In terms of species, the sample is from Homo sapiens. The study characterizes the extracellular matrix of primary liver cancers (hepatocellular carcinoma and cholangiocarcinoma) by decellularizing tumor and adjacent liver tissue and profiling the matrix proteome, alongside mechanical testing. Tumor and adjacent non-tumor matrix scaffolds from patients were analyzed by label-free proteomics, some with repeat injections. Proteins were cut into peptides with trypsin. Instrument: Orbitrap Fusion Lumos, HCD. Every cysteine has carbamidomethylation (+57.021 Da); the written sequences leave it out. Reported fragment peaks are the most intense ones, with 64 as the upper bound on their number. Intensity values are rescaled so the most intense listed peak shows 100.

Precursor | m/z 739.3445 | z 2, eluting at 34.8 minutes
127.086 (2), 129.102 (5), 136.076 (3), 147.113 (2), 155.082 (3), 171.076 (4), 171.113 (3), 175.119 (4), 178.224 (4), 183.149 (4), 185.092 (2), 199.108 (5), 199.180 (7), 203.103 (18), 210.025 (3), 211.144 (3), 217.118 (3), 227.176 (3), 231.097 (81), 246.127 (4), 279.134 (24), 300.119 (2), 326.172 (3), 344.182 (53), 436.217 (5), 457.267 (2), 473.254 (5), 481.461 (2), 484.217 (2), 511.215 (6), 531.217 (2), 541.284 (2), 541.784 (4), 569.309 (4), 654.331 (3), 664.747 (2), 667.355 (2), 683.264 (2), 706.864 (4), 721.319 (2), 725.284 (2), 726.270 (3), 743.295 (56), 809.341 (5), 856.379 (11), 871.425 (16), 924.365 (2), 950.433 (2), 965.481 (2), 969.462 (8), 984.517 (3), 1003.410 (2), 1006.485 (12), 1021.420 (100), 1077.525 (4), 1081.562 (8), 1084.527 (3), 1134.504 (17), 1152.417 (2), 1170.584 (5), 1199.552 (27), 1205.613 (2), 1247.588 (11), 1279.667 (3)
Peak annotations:
279.134 → y2 +PY
809.341 → y7
924.365 → y8 +D
1021.420 → y9 +P
511.215 → y9²⁺
1134.504 → y10 +I
1247.588 → y11 +I
231.097 → b2 +TE
344.182 → b3 +I
457.267 → b4 +I
1084.527 → b10
1199.552 → b11 +D
1003.410 → y9-H2O
326.172 → b3-H2O
203.103 → a2
183.149 → IP-CO internal
199.180 → II-CO internal
211.144 → IP internal
227.176 → II internal
300.119 → SDP internal
484.217 → PDRD internal
136.076 → immonium Y
Proposed peptides:
1. TEIIPDRDGSDPY	secure, 99%
Chemical formula: C63H96N16O25
Calculated monoisotopic mass: 1476.6733 Da
Intensity explained: 63%
Bonds covered: 7 of 12
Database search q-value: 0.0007
Measured neutral mass: 1476.674 Da
Cleavage: one end was not made by the enzyme
Order not shown by the fragments: T1-E2, R7-S10, P12-Y13